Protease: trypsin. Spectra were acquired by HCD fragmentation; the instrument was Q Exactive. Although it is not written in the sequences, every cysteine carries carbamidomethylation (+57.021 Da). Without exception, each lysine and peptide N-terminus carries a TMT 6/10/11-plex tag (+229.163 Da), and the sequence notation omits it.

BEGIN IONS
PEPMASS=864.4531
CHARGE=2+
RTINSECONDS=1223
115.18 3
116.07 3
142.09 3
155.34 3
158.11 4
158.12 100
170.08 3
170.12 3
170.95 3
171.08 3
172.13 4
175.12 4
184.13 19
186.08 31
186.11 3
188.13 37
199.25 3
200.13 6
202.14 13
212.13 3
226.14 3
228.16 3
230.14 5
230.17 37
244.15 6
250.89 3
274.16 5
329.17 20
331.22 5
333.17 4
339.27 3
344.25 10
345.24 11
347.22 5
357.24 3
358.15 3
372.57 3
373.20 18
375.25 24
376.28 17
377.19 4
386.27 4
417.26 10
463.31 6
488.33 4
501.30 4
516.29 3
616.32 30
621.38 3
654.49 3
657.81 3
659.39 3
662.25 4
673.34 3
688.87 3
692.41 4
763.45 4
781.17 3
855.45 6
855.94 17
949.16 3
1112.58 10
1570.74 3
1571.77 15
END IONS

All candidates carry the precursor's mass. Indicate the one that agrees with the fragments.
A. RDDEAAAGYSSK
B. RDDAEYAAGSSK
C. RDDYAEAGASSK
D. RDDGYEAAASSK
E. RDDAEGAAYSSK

Candidate D, RDDGYEAAASSK.

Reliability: confident
Peak assignments: cleaved tag = 230.17; y1 = 376.28; b1 = 386.27; y2 = 463.31; b2 = 501.30; b3 = 616.32; y4 = 621.38; b4 = 673.34; y5 = 692.41; y6 = 763.45; parent-H2O²⁺ = 855.45; parent-NH3²⁺ = 855.94; y9 = 1112.58